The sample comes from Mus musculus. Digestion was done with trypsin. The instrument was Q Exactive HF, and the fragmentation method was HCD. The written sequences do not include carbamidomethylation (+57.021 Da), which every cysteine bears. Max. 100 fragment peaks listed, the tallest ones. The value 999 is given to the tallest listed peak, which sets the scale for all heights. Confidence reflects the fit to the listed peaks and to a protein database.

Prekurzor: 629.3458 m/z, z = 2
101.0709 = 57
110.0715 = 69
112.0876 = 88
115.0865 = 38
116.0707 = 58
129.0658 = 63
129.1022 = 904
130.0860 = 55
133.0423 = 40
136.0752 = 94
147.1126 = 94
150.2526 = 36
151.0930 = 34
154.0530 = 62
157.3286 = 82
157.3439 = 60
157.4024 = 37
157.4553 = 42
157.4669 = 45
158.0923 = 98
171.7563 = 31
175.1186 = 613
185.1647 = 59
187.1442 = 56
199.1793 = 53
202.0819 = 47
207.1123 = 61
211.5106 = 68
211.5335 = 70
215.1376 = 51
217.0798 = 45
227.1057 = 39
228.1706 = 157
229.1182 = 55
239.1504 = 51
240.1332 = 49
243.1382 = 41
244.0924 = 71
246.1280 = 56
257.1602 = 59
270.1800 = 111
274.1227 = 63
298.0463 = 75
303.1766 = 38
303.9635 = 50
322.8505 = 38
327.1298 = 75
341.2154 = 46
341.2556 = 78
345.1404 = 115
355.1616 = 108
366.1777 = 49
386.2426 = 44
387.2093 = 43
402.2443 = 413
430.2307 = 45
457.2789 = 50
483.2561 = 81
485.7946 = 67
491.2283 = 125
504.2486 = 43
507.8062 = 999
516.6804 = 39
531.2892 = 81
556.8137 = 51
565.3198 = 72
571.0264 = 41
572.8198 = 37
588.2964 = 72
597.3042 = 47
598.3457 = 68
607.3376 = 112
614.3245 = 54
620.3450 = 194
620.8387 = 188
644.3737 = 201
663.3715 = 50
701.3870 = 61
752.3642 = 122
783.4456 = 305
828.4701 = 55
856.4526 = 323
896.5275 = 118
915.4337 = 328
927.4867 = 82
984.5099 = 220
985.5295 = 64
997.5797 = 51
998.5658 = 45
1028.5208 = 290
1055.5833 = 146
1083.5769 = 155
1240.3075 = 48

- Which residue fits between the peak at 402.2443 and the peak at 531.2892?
  With a residue mass of 129.0426, glutamate (E) matches the gap of 129.0449.

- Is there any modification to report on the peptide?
  No reportable modification.

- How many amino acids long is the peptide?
  It has 12 residues.

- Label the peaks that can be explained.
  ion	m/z
a2	101.0709
imm. R-NH3	112.0876
b2	129.0658
y1-NH3	158.0923
y1	175.1186
int. TI-CO	187.1442
int. TI	215.1376
int. DT	217.0798
b3	244.0924
y2-NH3	257.1602
b4-H2O	327.1298
b4	345.1404
y4	402.2443
y8++	457.2789
y9++	507.8062
y5	531.2892
y10++	565.3198
b6-NH3	597.3042
b6	614.3245
precursor-H2O++	620.3450
precursor-NH3++	620.8387
y6	644.3737
y7-NH3	783.4456
b8	856.4526
y8-NH3	896.5275
b9	927.4867
b10	984.5099
y9-NH3	997.5797
a11	1055.5833
b11	1083.5769

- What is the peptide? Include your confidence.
  AGDTIRLEAGVR
Match confidence: fairly confident
Likely interfering peptide: VKIYTFNQSR/2 at m/z 628.34, with b2 228.1706, b3 341.2556, y4 504.2486, y6 752.3642, y7 915.4337, y8 1028.5208